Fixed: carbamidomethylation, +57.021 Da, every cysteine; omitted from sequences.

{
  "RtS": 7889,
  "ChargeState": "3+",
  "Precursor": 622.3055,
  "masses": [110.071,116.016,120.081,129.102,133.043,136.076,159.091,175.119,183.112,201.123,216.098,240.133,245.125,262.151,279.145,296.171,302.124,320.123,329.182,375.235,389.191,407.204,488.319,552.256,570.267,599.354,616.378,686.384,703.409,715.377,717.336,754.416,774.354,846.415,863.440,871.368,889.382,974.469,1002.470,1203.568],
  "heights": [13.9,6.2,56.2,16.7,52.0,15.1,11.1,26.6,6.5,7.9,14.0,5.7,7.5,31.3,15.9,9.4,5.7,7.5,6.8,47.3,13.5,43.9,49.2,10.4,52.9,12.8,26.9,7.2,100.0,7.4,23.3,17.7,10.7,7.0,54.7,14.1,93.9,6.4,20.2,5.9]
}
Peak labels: 175.119 is y_1 +R, 262.151 is y_2 +S, 375.235 is y_3 +L, 488.319 is y_4 +L, 616.378 is y_5 +Q, 703.409 is y_6 +S, 863.440 is y_7 +C, 279.145 is b_2 +(+27.99)-IH, 407.204 is b_3 +Q, 570.267 is b_4 +Y, 717.336 is b_5 +F, 774.354 is b_6 +G, 889.382 is b_7 +D, 1002.470 is b_8 +L, 245.125 is y_2-17, 599.354 is y_5-17, 686.384 is y_6-17, 846.415 is y_7-17, 389.191 is b_3-18, 552.256 is b_4-18, 871.368 is b_7-18, 974.469 is a_8, 183.112 is int. LS-18, 201.123 is int. LS, 216.098 is int. SQ, 320.123 is int. FGD, 329.182 is int. SQL, 110.071 is H immonium, 120.081 is F immonium, 133.043 is C(cam) immonium, 136.076 is Y immonium
Possible peptides:
- (+27.99)-IHQYFGDLCSQLLSR (90%)
Modified residues: formylation on the N-terminus
Cleavages seen: 13 of 14

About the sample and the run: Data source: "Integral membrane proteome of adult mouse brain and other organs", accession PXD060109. The sample under study is from Mus musculus. Sample details: genotype: wild type; material: kidney; extract: integral membrane fraction (carbonate-extracted); time: adult. Enzyme: trypsin.